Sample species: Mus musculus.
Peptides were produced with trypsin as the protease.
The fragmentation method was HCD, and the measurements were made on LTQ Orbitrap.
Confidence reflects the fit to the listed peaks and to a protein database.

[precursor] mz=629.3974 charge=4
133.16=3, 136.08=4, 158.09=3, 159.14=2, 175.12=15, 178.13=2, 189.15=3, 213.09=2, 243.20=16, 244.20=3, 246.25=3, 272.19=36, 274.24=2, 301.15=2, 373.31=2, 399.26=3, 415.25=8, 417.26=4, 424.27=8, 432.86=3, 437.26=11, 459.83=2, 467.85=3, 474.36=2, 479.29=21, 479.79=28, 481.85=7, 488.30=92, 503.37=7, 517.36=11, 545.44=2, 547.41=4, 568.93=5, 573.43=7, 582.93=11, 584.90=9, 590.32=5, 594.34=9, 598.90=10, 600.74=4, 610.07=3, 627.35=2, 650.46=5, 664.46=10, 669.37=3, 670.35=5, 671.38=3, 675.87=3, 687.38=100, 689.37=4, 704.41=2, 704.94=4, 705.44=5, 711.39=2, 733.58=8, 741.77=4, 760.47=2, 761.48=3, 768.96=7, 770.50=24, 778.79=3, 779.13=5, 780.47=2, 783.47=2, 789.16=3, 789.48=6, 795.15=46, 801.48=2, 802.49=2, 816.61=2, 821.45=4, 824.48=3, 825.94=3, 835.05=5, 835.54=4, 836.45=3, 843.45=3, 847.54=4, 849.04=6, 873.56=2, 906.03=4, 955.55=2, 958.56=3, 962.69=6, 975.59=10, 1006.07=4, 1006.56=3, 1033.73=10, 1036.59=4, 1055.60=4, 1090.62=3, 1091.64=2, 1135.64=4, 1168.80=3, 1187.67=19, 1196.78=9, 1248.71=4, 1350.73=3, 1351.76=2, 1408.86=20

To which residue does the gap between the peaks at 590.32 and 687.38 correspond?
That is a gap of 97.06, so it matches proline (P) (residue mass 97.05).

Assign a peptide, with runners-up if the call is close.
1. (me2+4)-VK(me2+4)IVTVK(me2+4)TQAYPDQK(me2+4)PGTSGLR, probability 90%

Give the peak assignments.
687.38 = y7, 488.30 = y9++, 795.15 = y21+++, 479.79 = y9-NH3++, 770.50 = b13++, 479.29 = y9-H2O++, 1187.67 = y11, 175.12 = y1, 582.93 = b10++, 664.46 = b11++, 975.59 = y9, 594.34 = y11++, 424.27 = y8++, 590.32 = y6, 670.35 = y7-NH3, 547.41 = b9++, 741.77 = y20+++, 847.54 = y8, 1055.60 = y19++, 1006.07 = y18++, 136.08 = imm(Y), 610.07 = b15+++, 246.25 = internal K(me2+4)I-CO, 432.86 = b7++, 158.09 = y1-NH3, 825.94 = y15++, 675.87 = y12++, 958.56 = y9-NH3, 1090.62 = y10, 669.37 = y7-H2O, 1350.73 = y12, 274.24 = internal K(me2+4)I, 711.39 = y13++, 373.31 = internal K(me2+4)IV, 213.09 = internal PD, 301.15 = internal TQA, 474.36 = internal K(me2+4)IVT, 955.55 = y17++

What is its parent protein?
Phosphoglucomutase-1 (Pgm1, Q9D0F9), residues 2 to 23.